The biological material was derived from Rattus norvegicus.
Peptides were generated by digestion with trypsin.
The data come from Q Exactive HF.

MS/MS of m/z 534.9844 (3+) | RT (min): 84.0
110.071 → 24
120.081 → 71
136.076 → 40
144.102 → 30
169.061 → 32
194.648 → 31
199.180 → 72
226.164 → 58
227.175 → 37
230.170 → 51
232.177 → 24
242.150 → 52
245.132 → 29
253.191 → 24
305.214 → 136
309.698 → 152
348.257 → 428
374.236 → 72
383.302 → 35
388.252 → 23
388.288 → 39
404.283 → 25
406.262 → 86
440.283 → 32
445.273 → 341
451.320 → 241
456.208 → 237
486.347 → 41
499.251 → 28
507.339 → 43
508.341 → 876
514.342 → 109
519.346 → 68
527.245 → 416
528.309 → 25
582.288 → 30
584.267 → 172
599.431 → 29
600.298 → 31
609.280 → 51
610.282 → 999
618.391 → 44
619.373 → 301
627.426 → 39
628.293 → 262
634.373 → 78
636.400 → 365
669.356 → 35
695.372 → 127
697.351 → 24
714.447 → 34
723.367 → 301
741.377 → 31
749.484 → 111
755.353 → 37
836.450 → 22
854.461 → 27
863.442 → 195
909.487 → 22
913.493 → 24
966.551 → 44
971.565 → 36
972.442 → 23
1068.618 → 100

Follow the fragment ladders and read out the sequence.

With m/z 534.9844 and charge 3+, the precursor has a neutral mass of 1601.931 Da.

The y-ion series, read from the C-terminus, with a start of 19.018 (water plus a proton):
y1 451.320: +432.302 = K(+304.21)
y2 508.341: +57.021 = G
y3 636.400: +128.059 = Q
y4 749.484: +113.084 = L/I
Delta mass, final y ion to intact peptide (MH+): 853.45 = residues not identified by this step

Beginning at a proton (1.007), read the b ions from the N-terminus:
b1 456.208: +455.201 = C(+47.98) with the terminal +304.21
b2 527.245: +71.037 = A
b3 628.293: +101.048 = T
b4 741.377: +113.084 = L/I
b5 854.461: +113.084 = L/I

Result: [TMTpro]-C[Trioxidation]ATILLQGK[TMTpro], 1601.931 Da (calculated). These steps cannot tell L from I.

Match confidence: probable, 90%
Matched peaks: 199.18 = int(IL-CO); 226.16 = y_1++; 227.18 = int(IL); 242.15 = int(LQ); 305.21 = whole tag; 451.32 = y_1; 456.21 = b_1; 499.25 = a_2; 508.34 = y_2; 527.25 = b_2; 600.30 = a_3; 610.28 = b_3-H2O; 618.39 = y_3-H2O; 619.37 = y_3-NH3; 628.29 = b_3; 636.40 = y_3; 723.37 = b_4-H2O; 741.38 = b_4; 749.48 = y_4; 836.45 = b_5-H2O; 854.46 = b_5